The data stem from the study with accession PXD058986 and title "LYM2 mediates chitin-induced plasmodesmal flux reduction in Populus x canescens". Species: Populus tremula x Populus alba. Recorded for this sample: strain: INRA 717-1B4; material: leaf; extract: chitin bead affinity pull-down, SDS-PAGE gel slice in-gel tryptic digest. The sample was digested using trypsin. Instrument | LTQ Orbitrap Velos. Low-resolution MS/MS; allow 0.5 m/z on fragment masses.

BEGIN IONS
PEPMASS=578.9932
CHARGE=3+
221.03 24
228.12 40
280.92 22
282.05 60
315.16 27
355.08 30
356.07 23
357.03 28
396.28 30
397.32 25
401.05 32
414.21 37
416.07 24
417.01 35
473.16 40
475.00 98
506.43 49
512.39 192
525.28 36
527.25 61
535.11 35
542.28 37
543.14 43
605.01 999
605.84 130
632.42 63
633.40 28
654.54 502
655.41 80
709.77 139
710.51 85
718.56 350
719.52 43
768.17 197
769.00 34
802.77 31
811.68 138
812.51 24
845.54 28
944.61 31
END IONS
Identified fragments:
* 605.01 = y11^2
* 654.54 = y12^2
* 718.56 = y13^2
* 768.17 = y14^2
* 512.39 = y14^3
* 709.77 = y13-18^2 or y13-17^2
* 811.68 = y15^2
* 710.51 = a7
* 527.25 = b5
* 228.12 = y2-18
* 414.21 = y7^2
Candidates, best first:
- ISVQVPNLGIHFSPAR | highly likely, 90%
Chemical formula: C79H127N23O21
Theoretical neutral mass: 1733.9577 Da
Error: +0.0 ppm
Explained intensity: 70%
Precursor neutral mass: 1733.958 Da
Residues the ladder does not order: P6-G9, I10-R16